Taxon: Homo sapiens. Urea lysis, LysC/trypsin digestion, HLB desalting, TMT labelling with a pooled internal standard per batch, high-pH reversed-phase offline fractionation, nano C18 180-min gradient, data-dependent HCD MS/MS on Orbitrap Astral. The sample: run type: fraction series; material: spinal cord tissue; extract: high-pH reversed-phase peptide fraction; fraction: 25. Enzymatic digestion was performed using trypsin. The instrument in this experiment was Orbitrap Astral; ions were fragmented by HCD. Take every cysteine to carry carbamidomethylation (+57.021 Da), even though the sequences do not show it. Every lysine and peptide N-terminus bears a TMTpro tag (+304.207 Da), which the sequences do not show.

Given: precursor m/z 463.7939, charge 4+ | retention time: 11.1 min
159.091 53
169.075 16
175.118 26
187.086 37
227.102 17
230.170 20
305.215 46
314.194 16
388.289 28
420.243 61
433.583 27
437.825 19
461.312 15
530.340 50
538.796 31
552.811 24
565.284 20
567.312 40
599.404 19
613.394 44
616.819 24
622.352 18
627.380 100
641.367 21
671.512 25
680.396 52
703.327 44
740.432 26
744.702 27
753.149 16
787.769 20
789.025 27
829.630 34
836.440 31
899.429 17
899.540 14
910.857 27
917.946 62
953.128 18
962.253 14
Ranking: {"DFLLKPELLR": 0.99}
Mods: only the fixed ones; Mass error: -0.8 ppm; Intensity explained: 35%; Backbone bonds with an ion: 6 of 9; Observed mass: 1851.146 Da; Order not shown by the fragments: P6-L9
Matched peaks: y1 = 175.12, whole tag = 305.22, y5 2+ = 314.19, b1 = 420.24, y6 2+ = 530.34, b2 = 567.31, b5 2+ = 613.39, y5 = 627.38, b3 = 680.40